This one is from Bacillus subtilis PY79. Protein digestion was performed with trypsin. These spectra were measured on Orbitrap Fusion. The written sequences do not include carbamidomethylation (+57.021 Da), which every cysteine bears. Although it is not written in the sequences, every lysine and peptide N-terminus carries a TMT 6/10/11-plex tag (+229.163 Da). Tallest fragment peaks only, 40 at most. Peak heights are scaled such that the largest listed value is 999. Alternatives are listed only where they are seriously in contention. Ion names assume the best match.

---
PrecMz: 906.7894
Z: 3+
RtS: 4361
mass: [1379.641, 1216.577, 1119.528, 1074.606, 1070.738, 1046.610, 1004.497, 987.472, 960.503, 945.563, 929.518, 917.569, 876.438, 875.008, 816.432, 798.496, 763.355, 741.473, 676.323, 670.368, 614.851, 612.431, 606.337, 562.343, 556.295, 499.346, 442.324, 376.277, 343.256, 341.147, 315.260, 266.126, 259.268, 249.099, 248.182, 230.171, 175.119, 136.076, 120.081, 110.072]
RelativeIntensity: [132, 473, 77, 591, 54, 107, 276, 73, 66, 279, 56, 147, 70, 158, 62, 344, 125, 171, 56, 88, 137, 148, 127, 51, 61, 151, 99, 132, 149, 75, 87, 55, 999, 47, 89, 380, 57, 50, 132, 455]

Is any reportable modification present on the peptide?
No, none.

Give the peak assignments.
| m/z | ion |
|---|---|
| 110.072 | Imm-H |
| 120.081 | Imm-F |
| 136.076 | Imm-Y |
| 175.119 | y1 |
| 230.171 | tag ion |
| 266.126 | internal-HQ |
| 315.260 | a1 |
| 341.147 | internal-PDQ |
| 343.256 | b1 |
| 442.324 | b2 |
| 499.346 | b3 |
| 606.337 | b9^2+ |
| 612.431 | b4 |
| 670.368 | b10^2+ |
| 676.323 | y6 |
| 741.473 | b5 |
| 763.355 | y7 |
| 798.496 | b6 |
| 876.438 | y8 |
| 917.569 | a7 |
| 945.563 | b7 |
| 987.472 | y9-NH3 |
| 1004.497 | y9 |
| 1046.610 | a8 |
| 1074.606 | b8 |
| 1119.528 | y10 |
| 1216.577 | y11 |
| 1379.641 | y12 |

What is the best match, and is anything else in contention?
LVGLEGFEHQYPDQLSGGMQQR
Certainty: 99%

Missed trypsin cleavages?
None.

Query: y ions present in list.
y1, y6, y7, y8, y9, y10, y11 and y12.

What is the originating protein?
Glycine betaine transport ATP-binding protein OpuAA (opuAA, P46920), residues 156 to 177.